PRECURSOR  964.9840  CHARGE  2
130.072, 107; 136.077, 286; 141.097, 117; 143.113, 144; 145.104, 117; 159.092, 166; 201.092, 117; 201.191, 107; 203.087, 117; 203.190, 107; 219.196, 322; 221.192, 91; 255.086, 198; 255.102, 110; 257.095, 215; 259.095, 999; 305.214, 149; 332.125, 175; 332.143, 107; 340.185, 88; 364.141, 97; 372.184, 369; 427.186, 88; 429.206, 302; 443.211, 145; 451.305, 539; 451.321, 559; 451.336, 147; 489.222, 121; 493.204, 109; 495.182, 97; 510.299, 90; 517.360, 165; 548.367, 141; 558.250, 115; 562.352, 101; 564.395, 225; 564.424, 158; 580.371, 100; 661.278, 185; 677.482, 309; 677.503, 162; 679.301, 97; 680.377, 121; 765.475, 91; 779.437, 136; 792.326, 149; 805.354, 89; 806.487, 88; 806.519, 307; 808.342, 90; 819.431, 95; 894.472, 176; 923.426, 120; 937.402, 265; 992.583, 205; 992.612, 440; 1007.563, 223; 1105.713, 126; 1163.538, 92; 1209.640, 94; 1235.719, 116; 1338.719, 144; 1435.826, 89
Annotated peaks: 451.321 y_1 +K(itraq8), 564.395 y_2 +L, 677.482 y_3 +L, 806.519 y_4 +E, 992.612 y_5 +W, 1105.713 y_6 +L, 203.087 b_2 +MA, 332.125 b_3 +E, 495.182 b_4 +Y, 937.402 b_8, 443.211 internal AEEL, 136.077 Y immonium, 159.092 W immonium, 305.214 tag ion
Suggested sequence: MAEYAEELWELLK(itraq8)
ID confidence: 0.99
Runners-up: -
Elemental formula: C82[13C]7H137N18[15N]O26S | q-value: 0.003 | Neutral mass: 1927.953 Da | Residues whose order the peaks leave open: M1-A2, A5-E7

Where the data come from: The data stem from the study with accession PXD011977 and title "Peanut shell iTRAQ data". In terms of species, the sample is from Arachis hypogaea. Sample conditions: run type: fraction series; material: shell; extract: high-pH reversed-phase peptide fraction; itraq channels: mixed treatment conditions. The protein sample was treated with trypsin for digestion. Tandem mass spectra were obtained on TripleTOF 5600.